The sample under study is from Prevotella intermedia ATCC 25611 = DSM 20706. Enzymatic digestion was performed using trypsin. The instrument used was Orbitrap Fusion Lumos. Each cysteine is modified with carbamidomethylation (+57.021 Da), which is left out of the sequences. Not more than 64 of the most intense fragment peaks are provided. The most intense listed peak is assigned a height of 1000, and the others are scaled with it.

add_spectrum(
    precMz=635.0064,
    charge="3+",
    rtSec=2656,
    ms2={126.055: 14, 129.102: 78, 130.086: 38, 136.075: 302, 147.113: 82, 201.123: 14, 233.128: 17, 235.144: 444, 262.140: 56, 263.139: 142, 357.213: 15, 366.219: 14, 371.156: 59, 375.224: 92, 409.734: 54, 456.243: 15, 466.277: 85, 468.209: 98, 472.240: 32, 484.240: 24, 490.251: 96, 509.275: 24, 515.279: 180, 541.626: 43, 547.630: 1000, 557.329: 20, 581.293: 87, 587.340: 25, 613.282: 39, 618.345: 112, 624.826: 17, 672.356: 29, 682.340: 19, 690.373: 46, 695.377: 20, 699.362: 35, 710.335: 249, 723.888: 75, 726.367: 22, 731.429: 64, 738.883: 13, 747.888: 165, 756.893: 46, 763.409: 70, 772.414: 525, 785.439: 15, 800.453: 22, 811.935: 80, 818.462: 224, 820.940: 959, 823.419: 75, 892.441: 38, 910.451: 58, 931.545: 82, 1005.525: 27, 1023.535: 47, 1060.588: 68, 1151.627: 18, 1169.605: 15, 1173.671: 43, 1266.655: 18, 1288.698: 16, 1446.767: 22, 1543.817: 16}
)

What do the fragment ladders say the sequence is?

The precursor ion (m/z 635.0064, charge 3+) has a neutral mass of 1901.997 Da.

From the C-terminus, the y series, with water plus one proton (19.018) as its origin:
y1 147.113: +128.095 = K
y2 262.140: +115.027 = D
y3 375.224: +113.084 = L/I
y4 490.251: +115.027 = D
y5 618.345: +128.094 = K
y6 731.429: +113.084 = L/I
y7 818.462: +87.033 = S
y8 931.545: +113.083 = L/I
y9 1060.588: +129.043 = E
y10 1173.671: +113.083 = L/I
y11 1288.698: +115.027 = D
y13 1446.767: +158.069 = possibly A + S, or G + T
y14 1543.817: +97.050 = P
From the last y ion to the whole peptide (MH+): 359.19 = a stretch that the mass alone does not identify

So far the sequence reads [gap 359.19]P[gap 158.069]DLELSLKDLDK, with masses in place of the unread parts. L stands for leucine or isoleucine, which have the same mass.

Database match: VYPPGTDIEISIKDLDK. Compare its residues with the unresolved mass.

- VYP: calculated 359.185, observed 359.19
- GT: calculated 158.069, observed 158.069
The peptide's calculated mass is 1901.999 Da.

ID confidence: 99%
Peak identities:
ion	m/z
y1	147.11
y2	262.14
y3	375.22
y4	490.25
y5	618.35
y6	731.43
y6 2+	366.22
y7	818.46
y7 2+	409.73
y8	931.55
y8 2+	466.28
y9	1060.59
y10	1173.67
y10 2+	587.34
y11	1288.70
y12 2+	695.38
y13	1446.77
y13 2+	723.89
y14	1543.82
y14 2+	772.41
y14 3+	515.28
y15 2+	820.94
y15 3+	547.63
b2	263.14
y1-H2O	129.10
y1-NH3	130.09
y3-H2O	357.21
y4-H2O	472.24
y7-H2O	800.45
y14-H2O 2+	763.41
y15-H2O 2+	811.94
a2	235.14
internal IS	201.12
internal PGTD	371.16
internal PPGTD	468.21
internal PGTDI	484.24
internal PPGTDI	581.29
internal PGTDIE	613.28
Y immonium	136.08